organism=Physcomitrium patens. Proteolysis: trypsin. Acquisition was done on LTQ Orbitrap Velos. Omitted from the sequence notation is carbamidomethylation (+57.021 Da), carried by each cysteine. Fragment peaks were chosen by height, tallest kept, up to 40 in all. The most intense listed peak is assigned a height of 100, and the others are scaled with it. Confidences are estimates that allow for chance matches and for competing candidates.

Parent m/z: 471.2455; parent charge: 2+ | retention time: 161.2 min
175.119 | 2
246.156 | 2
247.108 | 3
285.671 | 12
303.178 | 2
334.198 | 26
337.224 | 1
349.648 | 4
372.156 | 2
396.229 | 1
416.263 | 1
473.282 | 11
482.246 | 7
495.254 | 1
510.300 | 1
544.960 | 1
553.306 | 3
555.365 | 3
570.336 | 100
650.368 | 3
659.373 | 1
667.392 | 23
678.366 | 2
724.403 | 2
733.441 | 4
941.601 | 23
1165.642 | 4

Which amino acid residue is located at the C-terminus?
R (arginine).

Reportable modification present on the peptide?
Yes, report cyclisation to pyroglutamate on the N-terminus.

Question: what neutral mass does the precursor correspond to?
940.476 Da, the result of (m/z minus 1.00728) times 2.

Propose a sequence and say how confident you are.
(-17.03)-QYPPGLQR
Assignment confidence: 99%
Other candidates: n/a

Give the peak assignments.
175.119  y1
303.178  y2
416.263  y3
473.282  y4
570.336  y5
285.671  y5 2+
667.392  y6
334.198  y6 2+
372.156  b3
553.306  y5-NH3
650.368  y6-NH3
247.108  a2

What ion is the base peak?
Ion y5 is the peak at m/z 570.336: the last 5 residues (PGLQR), charge 1+.

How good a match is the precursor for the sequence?
Referenced to the computed m/z of 471.2456, the error is -0.2 ppm.